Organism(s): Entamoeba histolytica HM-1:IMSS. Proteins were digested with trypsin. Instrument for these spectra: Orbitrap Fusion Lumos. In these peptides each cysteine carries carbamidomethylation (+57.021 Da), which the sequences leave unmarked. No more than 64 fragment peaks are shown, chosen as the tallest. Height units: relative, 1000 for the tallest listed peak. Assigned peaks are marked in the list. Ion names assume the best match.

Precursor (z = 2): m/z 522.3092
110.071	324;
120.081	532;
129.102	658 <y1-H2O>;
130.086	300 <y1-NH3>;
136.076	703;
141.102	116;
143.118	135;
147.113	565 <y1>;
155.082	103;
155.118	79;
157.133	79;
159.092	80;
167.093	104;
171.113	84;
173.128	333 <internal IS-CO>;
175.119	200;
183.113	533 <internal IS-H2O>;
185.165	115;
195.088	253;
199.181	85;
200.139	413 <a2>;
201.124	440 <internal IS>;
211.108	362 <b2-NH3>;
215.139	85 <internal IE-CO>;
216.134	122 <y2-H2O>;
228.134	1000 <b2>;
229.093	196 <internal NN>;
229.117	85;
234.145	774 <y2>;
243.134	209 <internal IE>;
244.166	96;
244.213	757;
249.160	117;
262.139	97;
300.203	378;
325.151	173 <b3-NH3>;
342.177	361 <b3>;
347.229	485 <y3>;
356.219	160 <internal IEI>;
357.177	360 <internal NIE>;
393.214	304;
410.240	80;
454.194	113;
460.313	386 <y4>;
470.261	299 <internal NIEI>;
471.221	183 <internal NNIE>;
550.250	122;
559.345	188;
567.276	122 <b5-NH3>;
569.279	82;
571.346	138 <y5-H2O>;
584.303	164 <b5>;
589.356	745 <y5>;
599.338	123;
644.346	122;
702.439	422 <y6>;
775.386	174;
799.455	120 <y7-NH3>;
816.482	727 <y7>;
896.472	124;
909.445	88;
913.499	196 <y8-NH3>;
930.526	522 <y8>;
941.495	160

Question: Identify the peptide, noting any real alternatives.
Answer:
1. LNNIEIISK | 99%

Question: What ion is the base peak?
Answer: mz=228.134; ion=b2; description=the first 2 residues (LN), charge 1+

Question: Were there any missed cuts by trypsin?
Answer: Zero missed sites.

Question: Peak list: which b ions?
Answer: b2, b3 and b5.